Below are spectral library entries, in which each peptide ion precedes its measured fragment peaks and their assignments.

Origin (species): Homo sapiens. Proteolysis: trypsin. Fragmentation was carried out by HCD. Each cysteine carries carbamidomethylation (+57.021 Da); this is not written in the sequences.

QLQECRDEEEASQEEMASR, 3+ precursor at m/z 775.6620
114.850[6] | 129.102[7] | 155.081[6] | 158.092[7] "y1-NH3" | 175.119[100] "y1" | 193.855[12] |
197.129[7] | 201.124[6] | 214.156[9] "a2" | 216.098[6] | 226.986[9] | 228.134[7] |
232.111[7] | 232.140[7] | 241.093[6] | 242.113[6] | 270.108[9] | 287.135[9] "internal-ASQ" |
303.177[6] | 341.182[7] | 373.208[6] | 384.149[6] | 400.220[10] | 444.281[7] |
454.266[7] | 472.274[9] | 544.283[39] | 558.289[12] | 575.317[6] | 589.146[9] |
593.269[12] "y5" | 600.295[25] | 632.293[71] | 657.357[9] | 659.275[6] "b5" | 691.350[6] |
696.369[9] | 713.390[6] | 722.312[13] "y6" | 731.402[32] | 733.407[6] | 740.391[10] |
748.373[15] | 757.421[51] | 758.405[34] | 763.983[6] | 769.657[29] "precursor-H2O+++" | 833.344[6] "y7-NH3" |
849.421[19] | 850.371[7] "y7" | 913.866[9] "y15++" | 917.457[9] | 937.404[12] "y8" | 1008.435[7] "y9" |
1033.412[7] "y17-H2O++" | 1042.421[23] "y17++" | 1053.483[7] | 1102.524[7] | 1143.547[6] | 1166.528[26] |
1263.583[6] | 1291.436[6] | 2069.401[6] | 2379.007[6]
Certainty: 99%

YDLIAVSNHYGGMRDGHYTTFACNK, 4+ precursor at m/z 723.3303
110.072[9] "imm H" | 119.049[5] | 120.081[10] "imm F" | 129.102[26] "y1-H2O" | 130.086[6] "y1-NH3" | 136.076[100] "imm Y" |
143.118[11] "internal-AV-CO" | 147.113[11] "y1" | 171.113[7] "internal-AV" | 185.128[9] "internal-IA" | 199.180[23] "internal-LI-CO" | 201.123[10] "internal-DL-CO" |
207.112[7] | 226.118[6] | 227.175[12] "internal-LI" | 229.118[10] "internal-DL" | 233.092[19] | 244.128[5] "y2-NH3" |
251.102[35] "a2" | 261.155[13] "y2" | 279.097[87] "b2" | 298.212[8] "internal-LIA" | 342.201[9] "internal-DLI" | 364.185[6] "a3" |
392.181[51] "b3" | 413.239[7] "internal-DLIA" | 421.185[10] "y3" | 459.259[8] | 463.216[5] | 477.271[7] |
481.251[5] | 492.221[10] "y4" | 509.245[6] | 639.293[7] "y5" | 672.297[12] "y17+++" | 710.304[5] "y18+++" |
733.641[7] | 739.317[21] "y19+++" | 740.333[11] "y6" | 766.345[5] | 766.664[5] | 772.342[22] "y20+++" |
784.681[5] | 790.017[6] | 790.345[17] | 796.020[72] "y21+++" | 828.037[8] | 833.714[28] "y22+++" |
841.386[9] "y7" | 857.875[22] "y15++" | 871.407[14] "y23+++" | 871.742[25] "y23+++ 13C" | 909.753[6] "y24+++" | 910.086[12] "y24+++ 13C" |
939.405[20] "y16++" | 1004.442[6] "y8" | 1007.938[9] "y17++" | 1064.957[6] "y18++" | 1099.959[5] "y19-NH3++" | 1108.473[19] "y19++" |
1120.976[5] | 1158.006[7] "y20++" | 1185.013[5] "y21-NH3++" | 1193.526[11] "y21++"
Certainty: 99%

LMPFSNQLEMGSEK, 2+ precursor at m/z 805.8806
102.055[4] "imm E" | 104.053[4] "imm M" | 110.071[9] | 120.081[13] "imm F" | 124.725[4] | 129.102[16] "y1-H2O" |
130.086[6] "y1-NH3" | 136.075[8] | 147.113[16] "y1" | 169.133[41] | 201.123[4] | 217.135[78] "a2" |
244.166[11] | 245.129[38] "b2" | 258.144[4] "y2-H2O" | 261.124[6] | 276.157[4] "y2" | 331.233[4] |
332.160[10] "internal-PFS" | 360.193[7] | 363.185[4] "y3" | 414.272[3] | 420.209[13] "y4" | 428.250[4] |
446.202[5] "internal-PFSN" | 446.260[6] | 447.185[4] | 475.218[8] | 518.261[5] | 545.333[4] |
546.256[25] | 551.249[20] "y5" | 557.234[4] | 574.263[6] "internal-PFSNQ" | 631.349[5] | 635.290[4] "y11++" |
659.342[11] | 670.329[4] | 674.813[18] "y12-H2O++" | 680.290[15] "y6" | 683.819[100] "y12++" | 710.339[8] |
710.842[11] | 749.335[6] "y13++" | 787.430[5] | 793.376[21] "y7" | 799.381[5] | 816.391[5] |
904.412[5] "y8-NH3" | 905.808[5] | 906.141[9] | 906.472[7] | 921.432[8] "y8" | 947.437[3] |
963.501[4] | 993.483[4] | 1035.479[16] "y9" | 1086.003[4] | 1104.507[4] "y10-H2O" | 1105.485[6] "y10-NH3" |
1122.509[59] "y10" | 1174.599[5] | 1269.579[23] "y11" | 1366.631[44] "y12"
Certainty: 99%

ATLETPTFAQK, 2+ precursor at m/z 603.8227
100.076[14] | 101.071[27] "imm Q" | 102.055[33] "imm E" | 110.072[33] | 120.081[29] "imm F" | 127.050[34] |
127.087[25] | 129.066[14] | 129.102[71] "y1-H2O" | 130.086[26] "y1-NH3" | 133.043[18] | 136.076[36] |
141.102[12] | 145.061[13] | 145.097[18] "a2" | 147.113[40] "y1" | 155.081[32] "b2-H2O" | 169.097[9] |
173.056[26] | 173.092[26] "b2" | 185.165[12] | 187.144[23] | 197.129[12] | 210.026[9] |
214.155[10] | 215.139[25] | 226.118[22] | 242.149[11] | 243.135[24] | 248.160[10] |
258.144[14] "y2-NH3" | 268.165[33] "b3-H2O" | 272.070[10] | 275.171[9] "y2" | 289.096[33] | 297.156[15] |
302.099[11] | 319.125[9] | 322.150[10] | 333.192[21] | 346.207[10] "y3" | 354.177[16] |
400.127[18] | 402.180[15] | 467.232[11] | 470.250[14] | 475.746[18] | 493.276[10] "y4" |
504.256[29] | 508.230[13] | 636.320[9] | 654.336[100] | 691.376[66] "y6" | 703.272[13] |
765.371[19] | 792.426[38] "y7" | 793.420[11] | 853.423[14] | 903.448[14] "y8-H2O" | 921.471[28] "y8" |
950.470[16] | 1007.506[45] | 1034.546[17] "y9" | 1106.560[12]
Certainty: 99%

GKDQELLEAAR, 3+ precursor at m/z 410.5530
101.071[9] "imm Q" | 102.055[13] "imm E" | 110.071[14] | 115.087[5] | 116.071[6] | 120.081[18] |
129.066[9] | 129.102[55] | 130.050[5] | 130.086[12] | 130.097[4] | 132.102[8] |
136.075[100] | 143.118[5] | 147.113[14] | 155.081[7] | 158.092[9] "y1-NH3" | 173.128[10] |
175.119[61] "y1" | 183.076[5] | 183.113[7] | 186.123[18] "b2" | 199.180[6] | 201.123[15] |
207.112[10] | 215.139[10] | 219.149[4] | 226.118[5] | 228.133[5] | 229.118[8] |
229.129[8] "y2-NH3" | 233.091[25] | 233.165[5] | 240.097[5] | 243.133[6] | 246.156[7] "y2" |
247.128[27] | 251.102[77] | 260.197[6] | 271.176[5] | 279.097[62] | 281.197[6] |
282.181[5] | 285.134[4] | 288.202[26] | 299.207[6] | 300.167[6] "y3-NH3" | 313.659[5] |
317.192[42] "y3" | 322.174[8] | 373.134[11] "internal-DQE" | 401.286[23] | 412.182[5] "b4-NH3" | 428.225[14] "y4-H2O" |
429.208[7] "b4" | 446.235[74] "y4" | 451.228[8] | 516.314[17] | 541.222[7] "b5-NH3" | 558.251[18] "b5" |
559.319[52] "y5" | 617.348[6] | 660.376[5] | 671.337[13] "b6"
Certainty: 98%